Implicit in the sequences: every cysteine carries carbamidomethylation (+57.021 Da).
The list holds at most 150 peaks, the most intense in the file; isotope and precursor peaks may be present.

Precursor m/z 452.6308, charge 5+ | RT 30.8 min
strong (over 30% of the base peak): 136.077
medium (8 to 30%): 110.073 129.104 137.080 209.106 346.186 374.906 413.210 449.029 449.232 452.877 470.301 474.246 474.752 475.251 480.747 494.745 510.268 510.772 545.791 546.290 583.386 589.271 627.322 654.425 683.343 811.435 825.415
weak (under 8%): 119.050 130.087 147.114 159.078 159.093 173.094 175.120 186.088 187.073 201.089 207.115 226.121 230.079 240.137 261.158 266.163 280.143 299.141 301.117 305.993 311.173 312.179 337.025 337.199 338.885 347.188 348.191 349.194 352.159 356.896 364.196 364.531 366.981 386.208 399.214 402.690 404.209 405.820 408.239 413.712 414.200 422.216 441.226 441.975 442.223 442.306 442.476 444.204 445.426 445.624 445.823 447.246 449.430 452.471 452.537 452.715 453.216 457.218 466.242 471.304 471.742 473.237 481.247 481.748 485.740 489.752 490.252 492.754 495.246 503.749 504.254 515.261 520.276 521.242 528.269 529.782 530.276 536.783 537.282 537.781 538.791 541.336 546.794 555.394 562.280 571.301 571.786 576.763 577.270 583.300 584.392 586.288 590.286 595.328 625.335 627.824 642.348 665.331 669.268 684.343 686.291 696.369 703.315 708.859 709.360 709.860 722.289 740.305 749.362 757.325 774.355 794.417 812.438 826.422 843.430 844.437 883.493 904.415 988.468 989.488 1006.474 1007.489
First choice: EKAKADAEYYAAHKYATSNK (confidence 0.99)
Theoretical neutral mass: 2258.0968 Da
Explained intensity: 59%
Bond coverage: 12 of 19
Peak assignments: imm H at 110.073, y_1-18 at 129.104, y_1-17 at 130.087, imm Y at 136.077, imm Y 13C at 137.080, y_1 at 147.114, internal AD-28 at 159.078, internal AT at 173.094, internal AD at 187.073, internal AE at 201.089, internal AH at 209.106, b_2-18 at 240.137, y_2 at 261.158, internal HK at 266.163, internal AAH at 280.143, b_3-18 at 311.173, internal AHK at 337.199, y_3 at 348.191, y_3 13C at 349.194, y_10^3 at 364.196, y_10^3 13C at 364.531, internal AKAD at 386.208, internal AAHK at 408.239, b_8-18^2 at 413.210, b_8-18^2 13C at 413.712, b_11^3 at 414.200, b_8^2 at 422.216, precursor-18^5 at 449.029, y_4 at 449.232, y_8-17^2 at 466.242, y_8^2 at 474.752, y_8^2 13C at 475.251, b_9-18^2 at 494.745, b_9-18^2 13C at 495.246, b_9^2 at 503.749, y_9^2 at 510.268, y_9^2 13C at 510.772, y_5 at 520.276, y_10-18^2 at 536.783, y_10-17^2 at 537.282, y_10-17^2 13C at 537.781, y_10^2 at 545.791, y_10^2 13C at 546.290, y_10^2 13C2 at 546.794, b_10-17^2 at 576.763, b_10-17^2 13C at 577.270, b_6-18 at 625.335, y_11^2 at 627.322, y_11^2 13C at 627.824, y_6-18 at 665.331, y_6 at 683.343, y_6 13C at 684.343, b_7-18 at 696.369, y_12^2 at 708.859, y_12^2 13C at 709.360, y_12^2 13C2 at 709.860, y_7-17 at 794.417, y_7 at 811.435, y_7 13C at 812.438, b_8-18 at 825.415, b_8-18 13C at 826.422, b_8 at 843.430, b_8 13C at 844.437, b_9-18 at 988.468

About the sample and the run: The sample material stems from Homo sapiens. Cleavage enzyme: trypsin. Fragmentation: HCD.